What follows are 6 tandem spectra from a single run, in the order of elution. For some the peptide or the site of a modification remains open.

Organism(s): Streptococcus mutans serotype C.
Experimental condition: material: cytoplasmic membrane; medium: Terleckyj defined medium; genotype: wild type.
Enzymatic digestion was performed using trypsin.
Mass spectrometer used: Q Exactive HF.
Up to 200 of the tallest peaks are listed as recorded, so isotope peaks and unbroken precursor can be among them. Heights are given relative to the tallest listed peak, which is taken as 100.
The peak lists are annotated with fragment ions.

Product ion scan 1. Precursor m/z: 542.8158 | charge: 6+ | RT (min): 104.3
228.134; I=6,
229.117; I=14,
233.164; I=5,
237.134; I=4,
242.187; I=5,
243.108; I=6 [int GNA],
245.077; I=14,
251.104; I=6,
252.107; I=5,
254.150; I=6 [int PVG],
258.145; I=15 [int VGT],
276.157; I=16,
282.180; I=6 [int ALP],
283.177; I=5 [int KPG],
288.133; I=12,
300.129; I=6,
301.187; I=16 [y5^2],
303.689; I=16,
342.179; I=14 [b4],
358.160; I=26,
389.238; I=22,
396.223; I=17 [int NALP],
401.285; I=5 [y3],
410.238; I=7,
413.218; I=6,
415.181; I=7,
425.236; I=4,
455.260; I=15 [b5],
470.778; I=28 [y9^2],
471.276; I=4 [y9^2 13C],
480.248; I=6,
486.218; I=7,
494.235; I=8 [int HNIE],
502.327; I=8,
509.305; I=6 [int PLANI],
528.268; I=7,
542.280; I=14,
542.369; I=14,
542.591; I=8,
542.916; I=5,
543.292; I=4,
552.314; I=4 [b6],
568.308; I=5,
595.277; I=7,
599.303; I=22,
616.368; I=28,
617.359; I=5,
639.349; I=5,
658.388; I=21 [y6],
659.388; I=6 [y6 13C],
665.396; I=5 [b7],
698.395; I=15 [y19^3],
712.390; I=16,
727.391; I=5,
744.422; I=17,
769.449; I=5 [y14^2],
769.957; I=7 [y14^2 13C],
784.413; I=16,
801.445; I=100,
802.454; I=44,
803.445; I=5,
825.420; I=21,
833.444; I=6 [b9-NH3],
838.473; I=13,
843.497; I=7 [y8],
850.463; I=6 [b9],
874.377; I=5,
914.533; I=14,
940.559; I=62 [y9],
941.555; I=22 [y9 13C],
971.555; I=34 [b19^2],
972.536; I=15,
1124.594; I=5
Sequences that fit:
#1 VGNALPLANIPVGTFIHNIELKPGKGAELIR (confidence 90%)
Neutral mass: 3250.851 Da
Probably co-isolated: AIIDELGLGQNILEK (3+, m/z 542.64): y2 276.157, y3 389.238, b5 542.280, y5 616.368, b7 712.390, y6 744.422, y7 801.445, y8 914.533, b11 1124.594

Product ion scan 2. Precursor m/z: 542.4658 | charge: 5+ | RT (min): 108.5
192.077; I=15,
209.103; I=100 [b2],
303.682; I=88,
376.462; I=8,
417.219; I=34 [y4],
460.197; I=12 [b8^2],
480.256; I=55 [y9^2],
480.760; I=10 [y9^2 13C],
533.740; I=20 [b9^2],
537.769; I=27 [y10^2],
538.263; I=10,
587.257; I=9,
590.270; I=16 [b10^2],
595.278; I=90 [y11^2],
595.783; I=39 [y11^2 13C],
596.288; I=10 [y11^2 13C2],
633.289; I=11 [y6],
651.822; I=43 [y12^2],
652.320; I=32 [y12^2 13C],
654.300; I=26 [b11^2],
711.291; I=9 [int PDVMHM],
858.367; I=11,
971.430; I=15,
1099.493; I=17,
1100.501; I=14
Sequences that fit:
#1 AHPDVMHMFLQVLDDGRLTDGQGR (confidence 90%)
Neutral mass: 2707.293 Da

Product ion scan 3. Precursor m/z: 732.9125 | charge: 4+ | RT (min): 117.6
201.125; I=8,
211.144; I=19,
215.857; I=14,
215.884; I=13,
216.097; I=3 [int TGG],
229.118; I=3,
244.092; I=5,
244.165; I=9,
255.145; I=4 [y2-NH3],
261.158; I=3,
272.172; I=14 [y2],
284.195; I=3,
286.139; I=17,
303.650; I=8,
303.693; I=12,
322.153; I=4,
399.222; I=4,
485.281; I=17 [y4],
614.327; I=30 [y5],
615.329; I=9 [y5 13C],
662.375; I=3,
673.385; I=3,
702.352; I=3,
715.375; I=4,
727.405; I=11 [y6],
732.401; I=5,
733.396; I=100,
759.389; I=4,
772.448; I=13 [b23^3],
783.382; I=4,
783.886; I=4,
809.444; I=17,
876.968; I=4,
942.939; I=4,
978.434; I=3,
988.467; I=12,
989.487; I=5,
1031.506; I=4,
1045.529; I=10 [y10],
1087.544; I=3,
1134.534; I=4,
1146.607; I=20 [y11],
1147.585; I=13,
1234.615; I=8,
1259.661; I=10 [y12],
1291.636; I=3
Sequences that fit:
#1 AALPLIKEELVNGIAHITGGGFIENVPR (confidence 90%)
Neutral mass: 2927.621 Da

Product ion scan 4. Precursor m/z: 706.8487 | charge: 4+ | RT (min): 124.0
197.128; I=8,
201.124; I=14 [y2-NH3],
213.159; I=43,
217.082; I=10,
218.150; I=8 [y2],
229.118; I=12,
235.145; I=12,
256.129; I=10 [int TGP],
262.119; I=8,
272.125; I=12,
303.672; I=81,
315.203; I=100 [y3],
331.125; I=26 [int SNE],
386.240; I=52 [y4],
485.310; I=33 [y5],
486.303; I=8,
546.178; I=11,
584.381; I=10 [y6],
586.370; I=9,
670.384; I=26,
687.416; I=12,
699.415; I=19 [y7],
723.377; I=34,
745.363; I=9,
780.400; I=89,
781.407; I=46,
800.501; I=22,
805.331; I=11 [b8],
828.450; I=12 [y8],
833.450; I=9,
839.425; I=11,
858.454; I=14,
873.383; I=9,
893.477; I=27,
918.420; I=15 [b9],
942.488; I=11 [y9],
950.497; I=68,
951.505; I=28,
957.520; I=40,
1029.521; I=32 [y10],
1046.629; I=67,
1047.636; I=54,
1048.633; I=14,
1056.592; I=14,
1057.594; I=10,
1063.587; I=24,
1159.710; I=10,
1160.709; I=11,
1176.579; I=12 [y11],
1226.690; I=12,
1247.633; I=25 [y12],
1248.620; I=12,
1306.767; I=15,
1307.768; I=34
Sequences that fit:
#1 AGLEGFDDIFTGPSAVAFSNEDVVAPAK (confidence 90%)
Neutral mass: 2823.366 Da

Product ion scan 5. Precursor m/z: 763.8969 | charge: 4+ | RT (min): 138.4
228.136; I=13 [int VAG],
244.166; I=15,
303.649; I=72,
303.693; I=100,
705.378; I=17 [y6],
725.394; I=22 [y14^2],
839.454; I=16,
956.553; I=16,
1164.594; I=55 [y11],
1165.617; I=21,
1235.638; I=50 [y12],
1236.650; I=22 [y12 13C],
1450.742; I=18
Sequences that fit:
#1 SNTGIYAQVIDDVAGVTLASASTLDKEVSK (confidence 60%)
Neutral mass: 3051.558 Da

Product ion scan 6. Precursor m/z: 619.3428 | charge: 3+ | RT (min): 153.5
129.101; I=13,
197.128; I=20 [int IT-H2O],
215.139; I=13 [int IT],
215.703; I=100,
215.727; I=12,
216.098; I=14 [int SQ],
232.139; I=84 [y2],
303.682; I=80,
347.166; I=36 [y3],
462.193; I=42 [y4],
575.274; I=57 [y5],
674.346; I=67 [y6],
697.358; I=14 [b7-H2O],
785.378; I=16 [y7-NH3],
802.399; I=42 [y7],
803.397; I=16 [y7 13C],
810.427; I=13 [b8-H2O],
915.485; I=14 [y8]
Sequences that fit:
#1 ADSQVITLLLQVLDDGR (confidence 90%)
Neutral mass: 1855.007 Da